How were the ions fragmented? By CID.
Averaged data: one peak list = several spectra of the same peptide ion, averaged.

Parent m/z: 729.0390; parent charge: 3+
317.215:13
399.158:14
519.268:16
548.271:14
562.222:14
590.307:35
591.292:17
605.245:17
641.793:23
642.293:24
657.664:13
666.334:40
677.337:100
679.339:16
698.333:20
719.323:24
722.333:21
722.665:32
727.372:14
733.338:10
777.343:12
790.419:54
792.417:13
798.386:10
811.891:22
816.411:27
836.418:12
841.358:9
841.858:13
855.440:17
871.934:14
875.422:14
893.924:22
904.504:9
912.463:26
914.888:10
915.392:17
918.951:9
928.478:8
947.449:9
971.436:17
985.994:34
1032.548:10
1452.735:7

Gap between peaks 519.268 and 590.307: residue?
The gap comes to 71.039. The residue that fits is alanine (A), residue mass 71.037.

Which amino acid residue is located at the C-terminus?
Lysine, K.

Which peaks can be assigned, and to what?
317.215 -> y3, 519.268 -> y5, 590.307 -> y6, 677.337 -> y7, 790.419 -> y8, 1032.548 -> y10, 1452.735 -> y14, 855.440 -> y16²⁺, 912.463 -> y17²⁺, 985.994 -> y18²⁺, 657.664 -> y18³⁺, 605.245 -> b5, 733.338 -> b6, 641.793 -> b11²⁺, 698.333 -> b12²⁺, 798.386 -> b14²⁺, 642.293 -> b11²⁺+i

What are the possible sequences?
DVFNEKPPPEELLSASDLGK
Est. probability: 0.99